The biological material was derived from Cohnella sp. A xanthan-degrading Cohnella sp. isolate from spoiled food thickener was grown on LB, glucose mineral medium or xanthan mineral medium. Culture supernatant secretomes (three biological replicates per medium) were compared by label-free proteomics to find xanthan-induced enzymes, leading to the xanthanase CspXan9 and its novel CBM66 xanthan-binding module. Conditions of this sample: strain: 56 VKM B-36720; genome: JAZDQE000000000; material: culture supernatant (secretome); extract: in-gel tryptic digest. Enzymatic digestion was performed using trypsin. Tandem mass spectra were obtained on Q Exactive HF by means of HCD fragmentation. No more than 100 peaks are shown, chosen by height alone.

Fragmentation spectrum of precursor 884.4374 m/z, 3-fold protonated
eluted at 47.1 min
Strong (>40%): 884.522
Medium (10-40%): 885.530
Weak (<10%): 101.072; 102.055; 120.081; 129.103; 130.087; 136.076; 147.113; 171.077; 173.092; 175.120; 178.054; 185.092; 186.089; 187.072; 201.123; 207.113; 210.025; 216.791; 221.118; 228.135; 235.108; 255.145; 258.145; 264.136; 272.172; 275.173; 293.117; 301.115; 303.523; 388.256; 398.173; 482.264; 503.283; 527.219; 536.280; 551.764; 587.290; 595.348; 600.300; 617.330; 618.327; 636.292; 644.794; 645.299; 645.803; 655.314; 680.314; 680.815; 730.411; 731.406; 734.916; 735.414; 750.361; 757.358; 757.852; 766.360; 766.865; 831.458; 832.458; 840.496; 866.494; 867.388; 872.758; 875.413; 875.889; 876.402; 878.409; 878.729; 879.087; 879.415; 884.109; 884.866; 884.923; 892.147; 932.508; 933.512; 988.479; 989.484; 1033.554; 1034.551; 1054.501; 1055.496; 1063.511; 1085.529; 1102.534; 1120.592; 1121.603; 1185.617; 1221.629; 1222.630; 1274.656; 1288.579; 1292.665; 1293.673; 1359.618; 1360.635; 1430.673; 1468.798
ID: unidentified
Measured neutral mass: 2650.290 Da